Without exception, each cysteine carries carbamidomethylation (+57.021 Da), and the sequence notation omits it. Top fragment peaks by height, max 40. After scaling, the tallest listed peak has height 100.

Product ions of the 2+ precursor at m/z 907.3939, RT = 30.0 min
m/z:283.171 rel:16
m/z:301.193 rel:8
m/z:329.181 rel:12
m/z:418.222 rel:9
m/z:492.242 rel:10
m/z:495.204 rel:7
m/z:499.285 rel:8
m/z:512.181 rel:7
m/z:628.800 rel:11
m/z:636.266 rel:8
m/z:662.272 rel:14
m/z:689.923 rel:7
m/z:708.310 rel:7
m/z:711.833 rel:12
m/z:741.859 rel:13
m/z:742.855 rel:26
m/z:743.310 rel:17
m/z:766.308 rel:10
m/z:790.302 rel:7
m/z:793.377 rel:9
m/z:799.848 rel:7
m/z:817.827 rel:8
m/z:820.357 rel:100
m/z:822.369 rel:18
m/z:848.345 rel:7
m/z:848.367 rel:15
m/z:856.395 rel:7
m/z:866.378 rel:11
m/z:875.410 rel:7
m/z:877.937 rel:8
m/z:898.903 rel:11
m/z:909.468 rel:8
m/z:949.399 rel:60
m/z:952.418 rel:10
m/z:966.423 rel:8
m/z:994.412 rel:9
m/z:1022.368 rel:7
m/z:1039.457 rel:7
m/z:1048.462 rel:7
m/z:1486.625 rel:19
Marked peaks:
636.266 → y5
820.357 → y7
949.399 → y8
1048.462 → y9
743.310 → y12++
799.848 → y13++
329.181 → b3
492.242 → b4
766.308 → b6
994.412 → b8
848.367 → b7-NH3
301.193 → a3
966.423 → a8
Candidate: NTIYCNVEPSESNMR
Chance of being right: 99%
Modified residues: only the fixed ones; Calculated mass: 1812.7771 Da; Explained intensity: 49%; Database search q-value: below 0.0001; From protein: Mediator of RNA polymerase II transcription subunit 12 (MED12, Q93074); Protein positions: 1002-1016; Taxon: Homo sapiens; Precursor neutral mass: 1812.773 Da; Order taken from the database: N1-T2, C5-N6, P9-S10, E11-R15

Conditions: The sample was obtained from Homo sapiens. Sample details: material: esophagogastric junction tissue. The protease here was trypsin. For these measurements the instrument was autoflex.